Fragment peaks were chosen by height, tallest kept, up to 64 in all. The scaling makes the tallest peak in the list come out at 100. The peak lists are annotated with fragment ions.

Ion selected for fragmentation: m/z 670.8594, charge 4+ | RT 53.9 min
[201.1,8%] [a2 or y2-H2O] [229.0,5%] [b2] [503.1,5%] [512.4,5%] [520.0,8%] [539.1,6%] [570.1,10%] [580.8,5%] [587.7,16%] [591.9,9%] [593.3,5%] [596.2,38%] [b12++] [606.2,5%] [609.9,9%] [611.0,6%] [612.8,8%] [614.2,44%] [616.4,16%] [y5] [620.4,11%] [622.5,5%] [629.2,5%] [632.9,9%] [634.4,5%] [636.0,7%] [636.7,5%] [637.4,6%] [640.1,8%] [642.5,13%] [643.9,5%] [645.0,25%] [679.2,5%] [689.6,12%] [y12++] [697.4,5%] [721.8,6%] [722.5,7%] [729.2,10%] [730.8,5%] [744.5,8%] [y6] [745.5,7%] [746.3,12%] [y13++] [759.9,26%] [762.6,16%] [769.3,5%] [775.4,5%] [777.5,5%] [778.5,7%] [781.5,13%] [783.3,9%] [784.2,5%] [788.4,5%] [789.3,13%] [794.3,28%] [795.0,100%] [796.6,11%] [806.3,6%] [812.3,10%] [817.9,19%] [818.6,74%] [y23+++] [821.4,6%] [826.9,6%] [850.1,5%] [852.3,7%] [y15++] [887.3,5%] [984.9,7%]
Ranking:
#1 DIAPTSKGHALVIPKEHAAKMHELS, 99%
Molecular formula: C118H194N34O35S
Error: -3.0 ppm
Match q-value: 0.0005
Protein match: Adenosine 5'-monophosphoramidase hnt1 (hnt1, O94586)
Protein positions: 29-53
Protein's organism: Schizosaccharomyces pombe
Measured neutral mass: 2679.408 Da
Order taken from the database: D1-I2, A3-A10, L11-V12, P14-A19, M21-S25

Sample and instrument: The material is from Schizosaccharomyces pombe OY26. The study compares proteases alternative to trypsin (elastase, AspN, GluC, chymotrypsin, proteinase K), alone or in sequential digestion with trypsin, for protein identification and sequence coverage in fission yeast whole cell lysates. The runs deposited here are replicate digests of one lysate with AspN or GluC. Recorded for this sample: strain: oy26; material: whole cell lysate; extract: in-gel digest with AspN. Enzyme: Asp-N. Instrument: LTQ Orbitrap Elite (fragmentation by CID). Fragment m/z values are accurate only to about 0.5.